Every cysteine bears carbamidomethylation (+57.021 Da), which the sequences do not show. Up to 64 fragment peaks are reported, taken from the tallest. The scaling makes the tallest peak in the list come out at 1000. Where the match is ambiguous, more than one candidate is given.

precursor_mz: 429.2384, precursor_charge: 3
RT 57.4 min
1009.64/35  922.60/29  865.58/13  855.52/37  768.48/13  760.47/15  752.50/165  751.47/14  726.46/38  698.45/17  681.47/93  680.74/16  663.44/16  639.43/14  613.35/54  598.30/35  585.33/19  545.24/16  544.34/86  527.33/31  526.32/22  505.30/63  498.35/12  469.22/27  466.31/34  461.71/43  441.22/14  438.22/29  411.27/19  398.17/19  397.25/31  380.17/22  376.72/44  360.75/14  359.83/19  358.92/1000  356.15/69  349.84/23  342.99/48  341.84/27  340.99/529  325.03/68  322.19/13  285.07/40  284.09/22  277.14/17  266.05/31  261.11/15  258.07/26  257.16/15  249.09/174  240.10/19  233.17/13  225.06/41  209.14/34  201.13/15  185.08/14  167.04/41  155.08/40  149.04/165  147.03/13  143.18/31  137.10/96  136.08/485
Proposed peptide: YLSGIAHFLEK(+8.01)
Estimated probability: 0.99
PTMs: a heavy SILAC label on K11
Theoretical neutral mass: 1284.6958 Da
Share of listed intensity explained: 44%
Bonds covered: 9 of 10
Protein match: Mitochondrial-processing peptidase subunit alpha (PMPCA, Q10713)
Residues: 104-114
Taxon: Homo sapiens
Residues the ladder does not order: Y1-L2
Interpreted peaks: 136.08 -> imm(Y) | 155.08 -> y1+ | 249.09 -> a2+ | 284.09 -> y2+ | 340.99 -> y5++ | 376.72 -> y6++ | 397.25 -> y3+ | 505.30 -> y9++ | 526.32 -> y4-H2O+ | 527.33 -> y4-NH3+ | 544.34 -> y4+ | 545.24 -> y4+ isotope | 681.47 -> y5+ | 752.50 -> y6+ | 865.58 -> y7+ | 922.60 -> y8+ | 1009.64 -> y9+

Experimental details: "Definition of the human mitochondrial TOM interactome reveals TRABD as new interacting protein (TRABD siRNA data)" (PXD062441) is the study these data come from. The sample comes from Homo sapiens. Sample details: strain: HEK293 Flp-In T-REx; material: whole cell lysate; medium: SILAC DMEM high glucose with 10% dialyzed FBS; time: 72 h after siRNA transfection; silac mix: TRABD siRNA versus non-targeting siRNA. Proteins were subjected to digestion with trypsin. MS2 spectra: HCD, acquired on Orbitrap Ascend. The fragment scans are low resolution (about ±0.5 m/z).